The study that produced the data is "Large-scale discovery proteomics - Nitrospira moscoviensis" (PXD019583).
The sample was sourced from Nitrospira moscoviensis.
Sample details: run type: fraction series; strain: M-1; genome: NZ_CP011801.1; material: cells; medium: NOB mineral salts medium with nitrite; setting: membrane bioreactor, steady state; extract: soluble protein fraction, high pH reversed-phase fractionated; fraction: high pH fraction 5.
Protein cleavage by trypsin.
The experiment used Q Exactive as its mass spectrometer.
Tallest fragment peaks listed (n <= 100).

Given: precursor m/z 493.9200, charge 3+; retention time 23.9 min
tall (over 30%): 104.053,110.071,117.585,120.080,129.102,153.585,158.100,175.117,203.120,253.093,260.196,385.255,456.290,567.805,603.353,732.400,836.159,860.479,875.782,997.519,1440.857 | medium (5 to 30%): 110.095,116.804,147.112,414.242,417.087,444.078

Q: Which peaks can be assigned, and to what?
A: 175.117 y1 +R | 385.255 y3 +PL | 456.290 y4 +A | 603.353 y5 +F | 732.400 y6 +E | 860.479 y7 +K | 567.805 y9++ +HH | 203.120 a2 | 253.093 DH internal | 104.053 immonium M | 110.071 immonium H | 120.080 immonium F

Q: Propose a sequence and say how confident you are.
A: MVDHHKEFAPLR
Confidence: 99%